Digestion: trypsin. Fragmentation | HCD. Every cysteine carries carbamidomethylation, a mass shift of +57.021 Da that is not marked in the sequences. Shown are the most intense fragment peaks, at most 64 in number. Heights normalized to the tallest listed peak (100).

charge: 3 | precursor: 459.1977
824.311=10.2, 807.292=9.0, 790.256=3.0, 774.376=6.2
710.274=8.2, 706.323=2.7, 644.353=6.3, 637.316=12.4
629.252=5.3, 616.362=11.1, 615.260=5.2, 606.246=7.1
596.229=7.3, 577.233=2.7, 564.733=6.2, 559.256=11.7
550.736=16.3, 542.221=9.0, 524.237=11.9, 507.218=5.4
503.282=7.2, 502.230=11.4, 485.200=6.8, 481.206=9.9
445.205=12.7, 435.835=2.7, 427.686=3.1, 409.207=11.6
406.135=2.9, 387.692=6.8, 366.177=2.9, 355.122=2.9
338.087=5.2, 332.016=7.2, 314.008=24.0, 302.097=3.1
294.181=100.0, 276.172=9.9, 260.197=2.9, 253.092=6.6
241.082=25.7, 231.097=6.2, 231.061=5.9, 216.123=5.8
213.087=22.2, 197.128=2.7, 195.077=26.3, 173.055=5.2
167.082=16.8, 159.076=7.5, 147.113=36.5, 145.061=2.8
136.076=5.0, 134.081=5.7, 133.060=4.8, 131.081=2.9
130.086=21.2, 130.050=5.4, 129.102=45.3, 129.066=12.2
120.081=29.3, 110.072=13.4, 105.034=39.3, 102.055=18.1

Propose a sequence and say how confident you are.
EENNDHLDDFK
Match confidence: 99%

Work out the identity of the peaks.
294.181  y2
129.102  y1-H2O
147.113  y1
120.081  F immonium
241.082  b2-H2O
130.086  y1-NH3
102.055  a1
550.736  y9-NH3²⁺
110.072  H immonium
445.205  y7²⁺
637.316  y5
524.237  y4
559.256  y9²⁺
409.207  y3
502.230  y8²⁺
276.172  y2-H2O
481.206  int DHLD
387.692  y6²⁺
253.092  int DH
231.097  a2
774.376  y6
231.061  int DD
615.260  y10-NH3²⁺
355.122  b3-H2O
366.177  int DHL

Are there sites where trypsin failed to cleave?
No site was missed.